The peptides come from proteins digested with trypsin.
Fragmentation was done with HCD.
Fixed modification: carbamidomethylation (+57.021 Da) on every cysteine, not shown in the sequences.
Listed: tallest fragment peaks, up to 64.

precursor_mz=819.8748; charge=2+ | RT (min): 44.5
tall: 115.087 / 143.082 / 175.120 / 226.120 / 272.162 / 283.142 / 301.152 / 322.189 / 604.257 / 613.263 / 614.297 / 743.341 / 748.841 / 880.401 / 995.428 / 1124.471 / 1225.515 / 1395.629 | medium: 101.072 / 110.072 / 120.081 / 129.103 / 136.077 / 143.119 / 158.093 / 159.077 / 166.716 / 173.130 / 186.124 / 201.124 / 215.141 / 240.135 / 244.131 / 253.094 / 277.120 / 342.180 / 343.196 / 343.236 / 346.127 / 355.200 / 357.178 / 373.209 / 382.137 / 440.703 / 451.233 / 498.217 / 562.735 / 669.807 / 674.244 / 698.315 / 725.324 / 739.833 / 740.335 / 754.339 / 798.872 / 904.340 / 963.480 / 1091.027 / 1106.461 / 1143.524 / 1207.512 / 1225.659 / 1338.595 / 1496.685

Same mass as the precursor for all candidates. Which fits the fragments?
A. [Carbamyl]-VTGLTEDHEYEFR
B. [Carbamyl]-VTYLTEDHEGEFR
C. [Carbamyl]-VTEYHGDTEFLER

The answer is [Carbamyl]-VTGLTEDHEYEFR, option A.

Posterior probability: 99%
Marked peaks: y1 = 175.120; y2 = 322.189; y3 = 451.233; y4 = 614.297; y5 = 743.341; y6 = 880.401; y6++ = 440.703; y7 = 995.428; y7++ = 498.217; y8 = 1124.471; y8++ = 562.735; y9 = 1225.515; y9++ = 613.263; y10 = 1338.595; y10++ = 669.807; y11 = 1395.629; y11++ = 698.315; y12 = 1496.685; y12++ = 748.841; b1 = 143.082; b2 = 244.131; b3 = 301.152; y1-NH3 = 158.093; y5-H2O = 725.324; y8-H2O = 1106.461; y9-H2O = 1207.512; y9-H2O++ = 604.257; y12-H2O++ = 739.833; b2-H2O = 226.120; b3-H2O = 283.142; a1 = 115.087; internal-TG = 159.077; internal-LT = 215.141; internal-DH = 253.094; internal-TGL = 272.162; internal-EF = 277.120; internal-TED = 346.127; internal-TGLT = 373.209; internal-EDH = 382.137; imm H = 110.072; imm F = 120.081; imm Y = 136.077; y12-H2O++ 13C = 740.335